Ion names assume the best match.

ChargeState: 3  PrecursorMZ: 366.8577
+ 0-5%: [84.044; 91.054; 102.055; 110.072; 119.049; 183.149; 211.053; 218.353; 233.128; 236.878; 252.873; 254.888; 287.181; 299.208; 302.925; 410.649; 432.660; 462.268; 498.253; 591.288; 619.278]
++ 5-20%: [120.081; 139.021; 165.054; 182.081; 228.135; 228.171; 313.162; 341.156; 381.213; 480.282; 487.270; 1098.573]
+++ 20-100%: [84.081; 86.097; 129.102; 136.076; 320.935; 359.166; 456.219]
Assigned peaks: {"84.081": "immonium K-NH3", "136.076": "immonium Y", "182.081": "y(1)", "228.171": "int. VK", "299.208": "int. VKA", "341.156": "b(3)-H2O", "359.166": "b(3)", "381.213": "y(3)", "456.219": "b(4)", "462.268": "y(4)-H2O", "480.282": "y(4)", "591.288": "a(5)", "619.278": "b(5)"}
Rank 1: RSDPYVKAY
Posterior probability: 99%
Cleavages seen: 5 of 8
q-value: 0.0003
Measured neutral mass: 1097.551 Da

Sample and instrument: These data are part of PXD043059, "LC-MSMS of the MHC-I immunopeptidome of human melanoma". Sample origin: Homo sapiens. The sample: extract: MHC class I immunoprecipitated peptides. No protease was used to prepare these peptides. Mass spectrometer used: orbitrap.